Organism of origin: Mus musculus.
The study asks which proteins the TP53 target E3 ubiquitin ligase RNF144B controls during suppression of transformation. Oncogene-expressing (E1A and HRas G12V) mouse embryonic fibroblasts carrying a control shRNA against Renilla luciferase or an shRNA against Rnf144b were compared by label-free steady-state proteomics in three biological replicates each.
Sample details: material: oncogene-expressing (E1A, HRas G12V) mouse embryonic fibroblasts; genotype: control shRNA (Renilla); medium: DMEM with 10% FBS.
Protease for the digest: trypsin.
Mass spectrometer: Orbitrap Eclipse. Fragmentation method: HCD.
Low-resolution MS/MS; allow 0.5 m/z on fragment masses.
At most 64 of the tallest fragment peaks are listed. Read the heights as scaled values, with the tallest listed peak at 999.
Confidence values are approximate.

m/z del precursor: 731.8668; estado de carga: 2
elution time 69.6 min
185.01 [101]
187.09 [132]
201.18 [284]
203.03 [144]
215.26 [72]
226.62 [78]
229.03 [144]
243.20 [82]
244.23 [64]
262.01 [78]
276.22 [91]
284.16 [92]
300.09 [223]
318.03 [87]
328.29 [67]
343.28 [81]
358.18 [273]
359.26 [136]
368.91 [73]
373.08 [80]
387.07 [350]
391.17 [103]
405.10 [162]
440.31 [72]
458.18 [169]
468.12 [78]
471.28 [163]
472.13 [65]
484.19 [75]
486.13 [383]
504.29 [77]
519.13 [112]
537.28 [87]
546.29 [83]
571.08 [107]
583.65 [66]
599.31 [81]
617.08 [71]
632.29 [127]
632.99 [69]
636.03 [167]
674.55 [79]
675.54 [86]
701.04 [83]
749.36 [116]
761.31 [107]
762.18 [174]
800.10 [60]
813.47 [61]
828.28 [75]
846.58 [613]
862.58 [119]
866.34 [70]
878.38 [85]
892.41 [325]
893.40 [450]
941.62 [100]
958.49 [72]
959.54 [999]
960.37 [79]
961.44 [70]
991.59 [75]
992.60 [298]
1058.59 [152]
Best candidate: DSDSVILTLQDEK - 0.99
Modifications: none; Formula: C61H103N15O26; Precursor error: -0.6 ppm; Bonds covered: 10 of 12; Neutral mass: 1461.719 Da; Residues the ladder does not order: L7-T8, E12-K13
Interpreted peaks:
185.01 → b2-H2O
203.03 → b2
276.22 → y2
300.09 → b3-H2O
318.03 → b3
387.07 → b4-H2O
391.17 → y3
405.10 → b4
486.13 → b5-H2O
504.29 → b5
519.13 → y4
599.31 → b6-H2O
632.29 → y5
674.55 → y12^2+
813.47 → b8-H2O
846.58 → y7
959.54 → y8
960.37 → y8 isotope
1058.59 → y9